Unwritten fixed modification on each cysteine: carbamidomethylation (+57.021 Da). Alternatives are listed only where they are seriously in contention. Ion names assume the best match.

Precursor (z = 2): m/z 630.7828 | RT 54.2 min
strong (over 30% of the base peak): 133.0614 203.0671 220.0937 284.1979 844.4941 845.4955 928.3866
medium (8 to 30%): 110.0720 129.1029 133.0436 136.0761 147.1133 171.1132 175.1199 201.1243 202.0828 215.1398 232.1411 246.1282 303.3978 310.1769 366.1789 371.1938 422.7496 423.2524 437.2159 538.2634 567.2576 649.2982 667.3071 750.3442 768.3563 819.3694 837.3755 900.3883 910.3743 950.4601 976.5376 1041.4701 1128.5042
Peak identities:
133.0614  y1 +N
220.0937  y2 +S
366.1789  b3 +LDH
437.2159  b4 +A
538.2634  b5 +T
667.3071  b6 +E
768.3563  b7 +T
928.3866  b8 +C
1041.4701  b9 +L
1128.5042  b10 +S
202.0828  y2-H2O
203.0671  y2-NH3
649.2982  b6-H2O
750.3442  b7-H2O
910.3743  b8-H2O
201.1243  a2
900.3883  a8
110.0720  imm. H
133.0436  imm. C(cam)
Leading candidate: LDHATETCLSN
Reliability: 99%
PTMs: only the fixed ones; Elemental formula: C50H81N15O21S; Theoretical neutral mass: 1259.5452 Da; Explained intensity: 59%; Bond coverage: 8 of 10; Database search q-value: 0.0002; Source protein: Mitochondrial import inner membrane translocase subunit Tim8 (Tim8, Q9Y1A3); Position in protein: 50-60; Protein's organism: Drosophila melanogaster; Measured neutral mass: 1259.551 Da; Stretches of unproven order: L1-H3

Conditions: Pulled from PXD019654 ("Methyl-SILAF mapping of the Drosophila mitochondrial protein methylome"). This one is from Drosophila melanogaster. The sample was digested using trypsin. The data were collected using HCD fragmentation.